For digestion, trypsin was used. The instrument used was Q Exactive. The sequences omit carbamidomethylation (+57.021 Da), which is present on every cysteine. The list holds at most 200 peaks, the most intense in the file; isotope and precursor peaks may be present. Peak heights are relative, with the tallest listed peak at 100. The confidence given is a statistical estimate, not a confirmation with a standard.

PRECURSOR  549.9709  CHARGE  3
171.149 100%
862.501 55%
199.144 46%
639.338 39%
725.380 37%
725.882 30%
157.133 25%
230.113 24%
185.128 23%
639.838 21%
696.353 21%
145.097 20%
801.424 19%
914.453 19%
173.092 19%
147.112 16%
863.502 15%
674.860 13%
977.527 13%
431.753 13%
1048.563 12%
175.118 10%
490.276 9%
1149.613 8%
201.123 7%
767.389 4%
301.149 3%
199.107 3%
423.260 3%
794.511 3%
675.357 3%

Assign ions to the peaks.
147.112 y1 +K, 423.260 y3 +YL, 862.501 y7, 431.753 y7^2, 977.527 y8 +D, 1048.563 y9 +A, 1149.613 y10 +T, 639.338 y12^2 +GA, 674.860 y13^2 +A, 725.380 y14^2 +T, 199.144 b2 +VV, 171.149 a2, 145.097 int. TA-CO, 173.092 int. TA, 201.123 int. VT, 230.113 int. TAG, 301.149 int. TAGA, 639.838 y12^2 M+1, 675.357 y13^2 M+1, 725.882 y14^2 M+1, 863.502 y7 M+1

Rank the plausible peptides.
VVTAGATADPVKDYLK (prob. 0.99)

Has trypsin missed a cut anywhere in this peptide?
Number missed: 1, directly after K12.

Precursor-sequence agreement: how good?
We calculate m/z 549.9699, so the error is +1.8 ppm.

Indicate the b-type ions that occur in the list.
b2.

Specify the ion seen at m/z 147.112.
m/z 147.112 represents y1, namely the last residue (K), charge 1+.